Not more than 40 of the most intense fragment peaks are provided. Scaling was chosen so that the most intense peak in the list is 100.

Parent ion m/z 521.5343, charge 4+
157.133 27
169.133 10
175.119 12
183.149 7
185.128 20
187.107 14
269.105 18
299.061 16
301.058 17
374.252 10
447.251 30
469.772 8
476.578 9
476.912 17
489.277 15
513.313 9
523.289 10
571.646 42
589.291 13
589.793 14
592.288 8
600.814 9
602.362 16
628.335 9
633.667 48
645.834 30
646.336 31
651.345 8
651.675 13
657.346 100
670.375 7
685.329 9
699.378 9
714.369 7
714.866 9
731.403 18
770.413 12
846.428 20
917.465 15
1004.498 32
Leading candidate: IAADLRDKPVSADELDRAK (prob. 0.99)
Calculated monoisotopic mass: 2082.1069 Da
Error: +0.6 ppm
Matched intensity: 59%
Cleavages seen: 12 of 18
Organism: Caulobacter vibrioides
Neutral mass: 2082.108 Da
Fragment annotation:
- y3, 374.252
- y4, 489.277
- y5, 602.362
- y6, 731.403
- y7, 846.428
- y8, 917.465
- y9, 1004.498
- y11 2+, 600.814
- y15 3+, 571.646
- y17 3+, 633.667
- y18 3+, 657.346
- b2, 185.128
- b18 3+, 646.336
- y6-NH3, 714.369
- a2, 157.133
- int VS, 187.107
- int LRDK, 513.313

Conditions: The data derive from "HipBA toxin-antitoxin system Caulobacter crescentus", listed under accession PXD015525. In terms of species, the sample is from Caulobacter vibrioides NA1000. Sample details: strain: NA1000; material: cells; genotype: wild type; time: exponential phase; medium: PYE; extract: SCX fraction, IMAC phosphopeptide enrichment. Digestion protease: trypsin. Which instrument and fragmentation? Q Exactive and HCD.